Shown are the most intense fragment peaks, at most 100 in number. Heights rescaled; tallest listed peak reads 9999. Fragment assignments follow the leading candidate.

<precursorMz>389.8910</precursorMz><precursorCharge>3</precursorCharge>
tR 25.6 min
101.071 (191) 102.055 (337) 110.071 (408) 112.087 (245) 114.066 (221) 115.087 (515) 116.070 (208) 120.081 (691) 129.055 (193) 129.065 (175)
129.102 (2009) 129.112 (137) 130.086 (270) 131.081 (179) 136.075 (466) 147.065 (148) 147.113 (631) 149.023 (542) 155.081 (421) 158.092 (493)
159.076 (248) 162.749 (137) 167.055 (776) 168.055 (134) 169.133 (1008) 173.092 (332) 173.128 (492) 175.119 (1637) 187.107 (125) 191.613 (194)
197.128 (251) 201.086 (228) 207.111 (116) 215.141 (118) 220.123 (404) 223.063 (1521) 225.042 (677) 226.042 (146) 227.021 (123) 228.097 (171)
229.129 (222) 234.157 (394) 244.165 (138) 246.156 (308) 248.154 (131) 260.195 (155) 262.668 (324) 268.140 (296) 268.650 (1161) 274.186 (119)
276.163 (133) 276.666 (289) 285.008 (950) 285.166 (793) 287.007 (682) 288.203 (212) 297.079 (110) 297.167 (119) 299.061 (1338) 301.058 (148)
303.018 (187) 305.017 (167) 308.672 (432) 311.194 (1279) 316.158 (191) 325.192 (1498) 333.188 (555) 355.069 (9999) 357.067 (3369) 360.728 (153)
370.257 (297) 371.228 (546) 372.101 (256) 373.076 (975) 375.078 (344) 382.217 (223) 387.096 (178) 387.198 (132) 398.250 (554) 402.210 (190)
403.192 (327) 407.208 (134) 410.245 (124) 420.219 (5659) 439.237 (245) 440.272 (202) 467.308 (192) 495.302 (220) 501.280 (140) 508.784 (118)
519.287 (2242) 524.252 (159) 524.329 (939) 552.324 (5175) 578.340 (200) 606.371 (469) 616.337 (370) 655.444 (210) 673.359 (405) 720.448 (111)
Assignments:
| m/z | ion |
|---|---|
| 175.119 | y1 |
| 246.156 | y2 |
| 333.188 | y3 |
| 420.219 | y4 |
| 519.287 | y5 |
| 616.337 | y6 |
| 308.672 | y6^2+ |
| 673.359 | y7 |
| 129.065 | b2 |
| 285.166 | b3 |
| 398.250 | b4 |
| 495.302 | b5 |
| 248.154 | b5^2+ |
| 552.324 | b6 |
| 276.666 | b6^2+ |
| 325.192 | b7^2+ |
| 158.092 | y1-NH3 |
| 229.129 | y2-NH3 |
| 316.158 | y3-NH3 |
| 402.210 | y4-H2O |
| 403.192 | y4-NH3 |
| 501.280 | y5-H2O |
| 268.140 | b3-NH3 |
| 101.071 | a2 |
| 370.257 | a4 |
| 467.308 | a5 |
| 524.329 | a6 |
| 112.087 | imm. R-NH3 |
| 129.112 | imm. R |
Match: GARLPGPVSSAR
Confidence: near certain
Precursor error: -0.7 ppm
Protein: UPF0488 protein C8orf33 (C8orf33, Q9H7E9)
Position in protein: 25-36
Measured neutral mass: 1166.651 Da

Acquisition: The sample analysed here came from Homo sapiens. Peptides were produced with trypsin as the protease. Which instrument and fragmentation? Orbitrap Exploris 240 and HCD.